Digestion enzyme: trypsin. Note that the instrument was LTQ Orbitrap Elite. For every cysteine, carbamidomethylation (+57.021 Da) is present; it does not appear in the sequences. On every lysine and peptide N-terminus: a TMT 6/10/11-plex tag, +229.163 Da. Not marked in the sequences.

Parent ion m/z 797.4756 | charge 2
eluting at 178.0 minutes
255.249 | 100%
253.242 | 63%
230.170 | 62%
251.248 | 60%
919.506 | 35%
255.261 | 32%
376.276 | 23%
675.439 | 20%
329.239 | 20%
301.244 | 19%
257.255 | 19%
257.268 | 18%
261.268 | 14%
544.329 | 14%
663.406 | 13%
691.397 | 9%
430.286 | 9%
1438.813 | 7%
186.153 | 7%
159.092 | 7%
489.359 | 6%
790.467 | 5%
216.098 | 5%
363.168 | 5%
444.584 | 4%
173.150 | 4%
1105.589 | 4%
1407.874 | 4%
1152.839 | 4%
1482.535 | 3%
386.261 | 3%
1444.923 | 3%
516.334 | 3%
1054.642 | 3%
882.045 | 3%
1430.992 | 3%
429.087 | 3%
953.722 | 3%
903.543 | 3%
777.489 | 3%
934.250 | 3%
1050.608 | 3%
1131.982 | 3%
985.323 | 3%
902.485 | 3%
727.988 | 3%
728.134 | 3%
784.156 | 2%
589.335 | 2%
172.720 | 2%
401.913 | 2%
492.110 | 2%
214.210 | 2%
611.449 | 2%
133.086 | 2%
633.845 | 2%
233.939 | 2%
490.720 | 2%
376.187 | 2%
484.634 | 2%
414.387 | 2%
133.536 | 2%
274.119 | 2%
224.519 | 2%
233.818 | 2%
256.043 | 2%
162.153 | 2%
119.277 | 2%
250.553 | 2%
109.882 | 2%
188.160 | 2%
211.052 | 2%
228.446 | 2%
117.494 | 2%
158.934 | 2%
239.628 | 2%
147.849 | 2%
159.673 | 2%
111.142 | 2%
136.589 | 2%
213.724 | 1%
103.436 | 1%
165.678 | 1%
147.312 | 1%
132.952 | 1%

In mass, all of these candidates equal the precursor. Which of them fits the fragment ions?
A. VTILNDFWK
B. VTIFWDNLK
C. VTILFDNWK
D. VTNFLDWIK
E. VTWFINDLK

Which one? D, VTNFLDWIK. In terms of matched b and y ions, the counts are 3 for A, 5 for B, 3 for C, 12 for D and 5 for E.

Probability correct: 99%
Peak assignments:
159.092,imm(W)
230.170,whole tag
301.244,a1
329.239,b1
363.168,int TNF
376.187,int FLD
376.276,y1
430.286,b2
489.359,y2
516.334,a3
544.329,b3
663.406,a4
675.439,y3
691.397,b4
790.467,y4
902.485,b6-NH3
903.543,y5
919.506,b6
1050.608,y6
1105.589,b7